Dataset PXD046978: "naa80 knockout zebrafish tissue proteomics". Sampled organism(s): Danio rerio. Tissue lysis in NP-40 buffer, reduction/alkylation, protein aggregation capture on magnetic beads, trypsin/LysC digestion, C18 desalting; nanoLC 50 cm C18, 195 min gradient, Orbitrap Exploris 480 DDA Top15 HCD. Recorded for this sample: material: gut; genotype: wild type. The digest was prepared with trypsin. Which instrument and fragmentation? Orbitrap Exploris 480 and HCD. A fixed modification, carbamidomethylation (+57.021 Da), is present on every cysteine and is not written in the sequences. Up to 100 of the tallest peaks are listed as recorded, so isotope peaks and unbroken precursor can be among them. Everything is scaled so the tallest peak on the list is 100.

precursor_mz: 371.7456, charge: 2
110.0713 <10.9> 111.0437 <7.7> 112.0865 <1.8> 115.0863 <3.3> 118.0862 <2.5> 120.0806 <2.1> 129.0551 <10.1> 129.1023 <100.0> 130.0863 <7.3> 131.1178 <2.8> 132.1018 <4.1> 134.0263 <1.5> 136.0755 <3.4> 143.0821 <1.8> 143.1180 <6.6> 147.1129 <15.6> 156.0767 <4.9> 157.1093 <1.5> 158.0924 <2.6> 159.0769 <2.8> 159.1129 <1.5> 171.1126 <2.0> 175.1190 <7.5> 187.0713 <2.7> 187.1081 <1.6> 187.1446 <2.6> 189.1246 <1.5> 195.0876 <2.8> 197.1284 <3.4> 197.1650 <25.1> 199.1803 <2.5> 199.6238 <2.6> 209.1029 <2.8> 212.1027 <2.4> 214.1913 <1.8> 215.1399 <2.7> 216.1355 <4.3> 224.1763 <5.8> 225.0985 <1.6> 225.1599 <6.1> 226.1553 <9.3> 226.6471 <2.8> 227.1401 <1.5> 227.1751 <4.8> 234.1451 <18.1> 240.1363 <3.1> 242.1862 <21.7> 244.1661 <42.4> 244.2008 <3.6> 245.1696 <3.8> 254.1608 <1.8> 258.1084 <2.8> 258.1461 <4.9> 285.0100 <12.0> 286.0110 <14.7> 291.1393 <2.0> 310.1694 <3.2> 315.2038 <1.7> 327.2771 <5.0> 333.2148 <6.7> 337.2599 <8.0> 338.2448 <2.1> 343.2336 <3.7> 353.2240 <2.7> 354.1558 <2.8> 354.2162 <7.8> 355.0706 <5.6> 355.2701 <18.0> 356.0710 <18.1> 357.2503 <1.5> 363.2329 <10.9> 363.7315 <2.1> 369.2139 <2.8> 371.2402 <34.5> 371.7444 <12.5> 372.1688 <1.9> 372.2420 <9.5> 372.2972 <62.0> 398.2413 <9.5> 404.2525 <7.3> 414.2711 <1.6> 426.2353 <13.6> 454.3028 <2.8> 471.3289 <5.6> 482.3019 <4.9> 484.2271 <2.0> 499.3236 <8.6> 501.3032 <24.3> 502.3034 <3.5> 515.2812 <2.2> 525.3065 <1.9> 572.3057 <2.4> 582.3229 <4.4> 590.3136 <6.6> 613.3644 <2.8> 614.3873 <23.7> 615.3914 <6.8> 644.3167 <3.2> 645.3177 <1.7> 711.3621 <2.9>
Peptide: KLSGLPK
Estimated confidence: confident
Lower-ranked matches: none
Calculated monoisotopic mass: 741.4749 Da; Explained intensity: 42%; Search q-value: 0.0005; Specificity: one end was not made by the enzyme; Order not fixed by the main ion series: none
Annotation:
147.1129 y1
244.1661 y2
357.2503 y3
414.2711 y4
501.3032 y5
614.3873 y6
242.1862 b2
499.3236 b5
129.1023 y1-H2O
130.0863 y1-NH3
226.1553 y2-H2O
227.1401 y2-NH3
224.1763 b2-H2O
225.1599 b2-NH3
369.2139 b4-NH3
482.3019 b5-NH3
214.1913 a2
471.3289 a5
363.2329 parent-NH3(2+)
371.7444 parent(2+)
240.1363 int(LSG-H2O)
258.1461 int(LSG)
245.1696 y2 M+1
363.7315 parent-NH3(2+) M+1
502.3034 y5 M+1
615.3914 y6 M+1